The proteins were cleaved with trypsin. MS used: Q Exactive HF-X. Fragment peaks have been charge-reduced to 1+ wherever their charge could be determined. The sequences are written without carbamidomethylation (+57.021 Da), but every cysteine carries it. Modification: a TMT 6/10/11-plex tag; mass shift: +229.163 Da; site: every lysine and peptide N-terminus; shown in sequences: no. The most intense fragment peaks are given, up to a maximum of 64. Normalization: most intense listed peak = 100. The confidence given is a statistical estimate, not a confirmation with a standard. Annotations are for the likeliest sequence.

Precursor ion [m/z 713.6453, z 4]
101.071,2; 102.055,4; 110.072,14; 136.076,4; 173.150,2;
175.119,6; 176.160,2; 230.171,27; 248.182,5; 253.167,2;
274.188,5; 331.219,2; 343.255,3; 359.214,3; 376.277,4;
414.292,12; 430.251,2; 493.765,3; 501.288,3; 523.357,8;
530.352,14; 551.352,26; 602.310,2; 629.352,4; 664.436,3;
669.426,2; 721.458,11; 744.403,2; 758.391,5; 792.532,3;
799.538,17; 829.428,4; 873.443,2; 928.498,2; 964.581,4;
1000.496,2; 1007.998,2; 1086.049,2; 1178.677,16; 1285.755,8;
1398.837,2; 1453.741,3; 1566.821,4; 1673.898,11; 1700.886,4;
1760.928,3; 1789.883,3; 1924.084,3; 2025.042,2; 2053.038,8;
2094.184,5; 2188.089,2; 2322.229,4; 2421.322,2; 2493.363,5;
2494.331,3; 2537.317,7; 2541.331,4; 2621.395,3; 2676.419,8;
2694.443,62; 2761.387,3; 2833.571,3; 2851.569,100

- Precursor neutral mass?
  The neutral mass is 2850.552 Da, from (m/z − 1.00728) × 4.

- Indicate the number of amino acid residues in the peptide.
  A total of 19 residues.

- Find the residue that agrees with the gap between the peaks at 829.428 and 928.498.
  The interval measures 99.070 and matches valine (V), residue mass 99.068.

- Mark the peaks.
  376.277 is y1 +K; 530.352 is y3 +PG; 799.538 is y5 +IR; 1178.677 is y8 +SYE; 1453.741 is y10 +CD; 1566.821 is y11 +L; 1924.084 is y12 +K; 2094.184 is y14 +AV; 2493.363 is y18; 359.214 is b1 +E; 430.251 is b2 +A; 501.288 is b3 +A; 629.352 is b4 +Q; 758.391 is b5 +E; 829.428 is b6 +A; 928.498 is b7 +V; 1285.755 is b8 +K; 1398.837 is b9 +L; 1673.898 is b11 +CD; 1760.928 is b12 +S; 2053.038 is b14 +YE; 2322.229 is b16 +IR; 669.426 is y4-NH3; 331.219 is a1; 2025.042 is a14; 2851.569 is p; 101.071 is imm. Q; 102.055 is imm. E; 136.076 is imm. Y; 230.171 is tag ion

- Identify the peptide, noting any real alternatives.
  EAAQEAVKLCDSYEIRPGK
Assignment confidence: almost certain

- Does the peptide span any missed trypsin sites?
  1 altogether: after K8.

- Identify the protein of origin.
  Heterogeneous nuclear ribonucleoprotein R (HNRNPR, O43390), residues 217 to 235.

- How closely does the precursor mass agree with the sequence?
  The expected m/z is 713.6452, making the error +0.1 ppm.

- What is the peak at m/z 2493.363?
  m/z 2493.363 is y18: the last 18 residues (AAQEAVKLCDSYEIRPGK), charge 1+.